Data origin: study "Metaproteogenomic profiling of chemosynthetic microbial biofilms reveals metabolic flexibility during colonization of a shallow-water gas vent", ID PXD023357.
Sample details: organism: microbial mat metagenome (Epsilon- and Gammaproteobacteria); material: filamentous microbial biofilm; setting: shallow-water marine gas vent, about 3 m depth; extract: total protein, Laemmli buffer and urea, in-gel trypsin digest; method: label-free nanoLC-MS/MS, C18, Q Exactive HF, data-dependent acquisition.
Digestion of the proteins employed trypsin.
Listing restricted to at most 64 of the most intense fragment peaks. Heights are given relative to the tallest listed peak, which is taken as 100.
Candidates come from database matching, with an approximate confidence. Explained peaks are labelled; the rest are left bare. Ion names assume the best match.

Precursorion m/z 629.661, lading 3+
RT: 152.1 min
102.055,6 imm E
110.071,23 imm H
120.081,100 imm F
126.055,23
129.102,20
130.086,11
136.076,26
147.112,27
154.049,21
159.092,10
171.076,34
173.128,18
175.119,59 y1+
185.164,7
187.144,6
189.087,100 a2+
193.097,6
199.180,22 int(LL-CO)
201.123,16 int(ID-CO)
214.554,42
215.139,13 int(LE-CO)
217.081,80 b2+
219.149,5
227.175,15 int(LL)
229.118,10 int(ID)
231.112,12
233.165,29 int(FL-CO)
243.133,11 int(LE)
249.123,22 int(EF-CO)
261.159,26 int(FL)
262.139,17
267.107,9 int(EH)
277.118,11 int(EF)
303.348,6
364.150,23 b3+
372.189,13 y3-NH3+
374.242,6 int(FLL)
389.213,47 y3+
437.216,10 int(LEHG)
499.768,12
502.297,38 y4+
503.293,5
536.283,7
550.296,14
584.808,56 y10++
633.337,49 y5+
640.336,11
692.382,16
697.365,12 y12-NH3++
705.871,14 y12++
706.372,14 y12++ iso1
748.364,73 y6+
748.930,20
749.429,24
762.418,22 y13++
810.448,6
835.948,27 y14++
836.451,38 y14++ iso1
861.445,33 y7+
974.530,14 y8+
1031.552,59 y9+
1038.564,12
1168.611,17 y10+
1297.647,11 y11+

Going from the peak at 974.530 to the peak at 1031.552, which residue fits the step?
Gap 57.022: glycine (G), residue mass 57.021.

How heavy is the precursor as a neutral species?
Neutral mass = 3 × (m/z − 1.00728) = 1885.961 Da.

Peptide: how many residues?
A total of 16 residues.

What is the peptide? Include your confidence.
SEFLLEHGLIDMIVDR (secure)

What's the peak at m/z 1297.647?
m/z: 1297.647 | Ion: y11+ | Description: the last 11 residues (EHGLIDMIVDR), charge 1+

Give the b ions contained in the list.
b2 and b3.

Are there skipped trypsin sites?
Missed sites: 0.

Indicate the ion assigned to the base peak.
The peak at m/z 189.087 is assigned to a2+, which represents the first 2 residues (SE), charge 1+, minus CO.